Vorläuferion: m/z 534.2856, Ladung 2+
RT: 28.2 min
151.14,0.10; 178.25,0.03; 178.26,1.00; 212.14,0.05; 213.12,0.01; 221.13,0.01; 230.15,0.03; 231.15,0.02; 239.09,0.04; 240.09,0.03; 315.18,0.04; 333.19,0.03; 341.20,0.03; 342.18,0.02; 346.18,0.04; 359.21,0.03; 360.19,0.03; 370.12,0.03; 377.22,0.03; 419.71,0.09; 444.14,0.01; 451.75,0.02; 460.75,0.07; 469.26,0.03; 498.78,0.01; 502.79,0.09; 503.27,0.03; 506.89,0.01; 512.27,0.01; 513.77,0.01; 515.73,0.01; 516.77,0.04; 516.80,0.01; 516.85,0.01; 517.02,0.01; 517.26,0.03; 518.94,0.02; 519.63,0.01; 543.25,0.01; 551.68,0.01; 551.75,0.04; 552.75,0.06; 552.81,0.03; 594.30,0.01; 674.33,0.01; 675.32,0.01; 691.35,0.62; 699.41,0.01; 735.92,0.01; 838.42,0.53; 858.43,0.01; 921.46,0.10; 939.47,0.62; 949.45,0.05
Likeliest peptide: KTFPNRTGF (99%)
Modifications: none
Chemical formula: C49H74N14O13
Precursor error: +0.6 ppm
Share of listed intensity explained: 52%
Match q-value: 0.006
From protein: Prolyl 3-hydroxylase OGFOD1 (OGFOD1, Q8N543)
Residues: 525-533
Taxon: Homo sapiens
Precursor neutral mass: 1066.557 Da
Order not fixed by the main ion series: N5-G8
Peak assignments:
  594.30 y5
  691.35 y6
  346.18 y6(2+)
  838.42 y7
  419.71 y7(2+)
  939.47 y8
  230.15 b2
  377.22 b3
  451.75 b8(2+)
  674.33 y6-NH3
  921.46 y8-H2O
  212.14 b2-H2O
  213.12 b2-NH3
  359.21 b3-H2O
  360.19 b3-NH3

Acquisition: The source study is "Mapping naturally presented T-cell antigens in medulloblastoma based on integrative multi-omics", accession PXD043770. Sample: Homo sapiens. Sample details: material: brain tumor tissue; clinical group: medulloblastoma; extract: HLA class I immunoprecipitation (W6/32). Was there a digestion step? No, the peptides were measured without protease treatment. The instrument was Orbitrap Fusion Lumos, and the fragmentation method was CID.